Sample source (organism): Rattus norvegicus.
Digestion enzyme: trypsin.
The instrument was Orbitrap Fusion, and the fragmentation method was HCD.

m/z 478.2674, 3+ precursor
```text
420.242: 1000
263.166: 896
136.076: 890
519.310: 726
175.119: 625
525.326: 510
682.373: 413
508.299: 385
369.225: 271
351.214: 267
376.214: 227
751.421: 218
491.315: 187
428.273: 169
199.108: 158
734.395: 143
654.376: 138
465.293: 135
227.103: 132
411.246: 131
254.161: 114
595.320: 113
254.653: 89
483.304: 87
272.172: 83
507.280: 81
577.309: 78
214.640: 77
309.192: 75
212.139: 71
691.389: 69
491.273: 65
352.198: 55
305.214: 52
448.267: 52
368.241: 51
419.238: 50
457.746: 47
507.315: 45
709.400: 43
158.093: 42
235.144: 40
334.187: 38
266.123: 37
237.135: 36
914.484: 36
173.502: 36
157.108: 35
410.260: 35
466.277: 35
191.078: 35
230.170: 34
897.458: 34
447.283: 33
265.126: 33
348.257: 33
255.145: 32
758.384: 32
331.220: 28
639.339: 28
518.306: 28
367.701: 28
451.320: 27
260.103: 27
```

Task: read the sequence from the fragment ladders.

At charge 3+, a precursor m/z of 478.2674 gives a neutral mass of 1431.780 Da.

y ladder, read from the C-terminal end, beginning with water plus a proton (19.018):
y1 175.119: +156.101 = R
y2 331.220: +156.101 = R
y3 428.273: +97.053 = P
y4 525.326: +97.053 = P
y6 751.421: +226.095 = possibly E + P (order not shown)
y7 914.484: +163.063 = Y
End of the y ladder to MH+: 518.30 = possibly D + V, after taking off the terminal +304.21 (order not shown)

The b-ion series, read from the N-terminus, with a start of 1.007 (one proton):
b1 420.242: +419.235 = D with the terminal +304.21
b2 519.310: +99.068 = V
b3 682.373: +163.063 = Y

That gives [TMTpro]-DVY(226.095 Da)PPRR; these steps do not settle the rest.

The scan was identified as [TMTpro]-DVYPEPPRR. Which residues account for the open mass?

The gap of 226.095 is PE, calculated 226.095.
Its calculated mass is 1431.780 Da, and the precursor gives 1431.780.

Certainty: 99%
Annotation:
y1	175.119
y2	331.220
y3	428.273
y3++	214.640
y4	525.326
y4++	263.166
y6	751.421
y6++	376.214
y7	914.484
y7++	457.746
y8++	507.280
b1	420.242
b2	519.310
b3	682.373
y1-H2O	157.108
y1-NH3	158.093
y3-H2O	410.260
y3-NH3	411.246
y4-H2O	507.315
y4-NH3	508.299
y4-NH3++	254.653
y6-NH3	734.395
y6-NH3++	367.701
y7-NH3	897.458
a2	491.315
internal-PE-CO	199.108
internal-PE	227.103
internal-PR	254.161
internal-PPR	351.214
internal-PEPPR	577.309
imm. Y	136.076
tag ion	305.214